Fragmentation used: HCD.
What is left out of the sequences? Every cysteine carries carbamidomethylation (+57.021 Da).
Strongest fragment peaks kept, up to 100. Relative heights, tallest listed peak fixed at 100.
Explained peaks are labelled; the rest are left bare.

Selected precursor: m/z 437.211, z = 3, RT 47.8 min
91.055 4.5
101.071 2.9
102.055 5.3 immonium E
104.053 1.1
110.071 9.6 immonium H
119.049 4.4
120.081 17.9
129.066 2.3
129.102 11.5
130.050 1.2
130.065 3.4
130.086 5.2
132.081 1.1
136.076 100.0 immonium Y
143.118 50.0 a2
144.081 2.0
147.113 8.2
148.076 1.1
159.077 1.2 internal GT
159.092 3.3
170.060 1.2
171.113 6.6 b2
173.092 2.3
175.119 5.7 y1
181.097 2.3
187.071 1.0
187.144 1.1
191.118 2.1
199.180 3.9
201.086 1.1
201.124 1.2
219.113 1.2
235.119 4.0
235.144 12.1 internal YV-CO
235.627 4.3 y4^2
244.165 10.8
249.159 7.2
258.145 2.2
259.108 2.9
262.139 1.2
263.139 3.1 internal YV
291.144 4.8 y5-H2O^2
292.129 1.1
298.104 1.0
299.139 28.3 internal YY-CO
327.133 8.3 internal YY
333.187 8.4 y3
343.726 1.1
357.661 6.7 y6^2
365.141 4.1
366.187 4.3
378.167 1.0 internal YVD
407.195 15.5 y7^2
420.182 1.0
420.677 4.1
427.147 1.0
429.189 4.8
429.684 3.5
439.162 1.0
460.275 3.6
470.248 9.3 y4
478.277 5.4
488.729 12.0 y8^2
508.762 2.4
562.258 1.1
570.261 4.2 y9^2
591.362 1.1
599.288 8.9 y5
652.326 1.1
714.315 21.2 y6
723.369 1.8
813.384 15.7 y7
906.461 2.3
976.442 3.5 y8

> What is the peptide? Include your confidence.
GLYYVDEHGTR [very strong, 99%]

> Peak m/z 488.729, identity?
The ion y8^2 gives the peak at m/z 488.729; it corresponds to the last 8 residues (YVDEHGTR), charge 2+.

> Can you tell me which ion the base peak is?
The signal at m/z 136.076 is annotated immonium Y: the immonium ion of tyrosine.

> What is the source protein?
Proteasome subunit beta type-8 (PSMB8, P28062), residues 182 to 192.